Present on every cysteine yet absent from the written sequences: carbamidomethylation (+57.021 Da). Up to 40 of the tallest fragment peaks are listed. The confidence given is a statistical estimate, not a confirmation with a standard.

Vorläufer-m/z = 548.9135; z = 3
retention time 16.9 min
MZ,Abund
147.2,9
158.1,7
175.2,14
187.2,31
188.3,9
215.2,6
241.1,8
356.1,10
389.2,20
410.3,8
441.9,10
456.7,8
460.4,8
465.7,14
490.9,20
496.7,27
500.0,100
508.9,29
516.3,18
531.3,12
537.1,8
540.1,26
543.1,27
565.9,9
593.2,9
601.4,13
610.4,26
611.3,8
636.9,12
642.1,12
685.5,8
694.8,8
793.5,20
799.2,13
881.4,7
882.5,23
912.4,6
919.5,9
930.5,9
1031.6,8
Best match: QEDAAVTHSICEER [0.99]
Mass error: -1.4 ppm; Intensity explained: 35%; Backbone bonds with an ion: 8 of 13; Species: Homo sapiens
Ion assignments: y1-NH3 at 158.1, y1 at 175.2, b3(2+) at 187.2, b2-NH3 at 241.1, b3-NH3 at 356.1, y7(2+) at 465.7, y8(2+) at 516.3, precursor-H2O(3+) at 543.1, y9(2+) at 565.9, y4 at 593.2, y10(2+) at 601.4, y11(2+) at 636.9, y12-H2O(2+) at 685.5, y6 at 793.5, y7-H2O at 912.4, y7 at 930.5, y8 at 1031.6

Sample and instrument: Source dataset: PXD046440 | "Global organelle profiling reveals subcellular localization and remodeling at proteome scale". Species listed for the study: Homo sapiens and Human coronavirus OC43. Conditions of this sample: strain: HEK293; material: cells. Digestion was done with trypsin. Instrument = Orbitrap Fusion Lumos; fragmentation = HCD. Fragment tolerance: 0.5 m/z.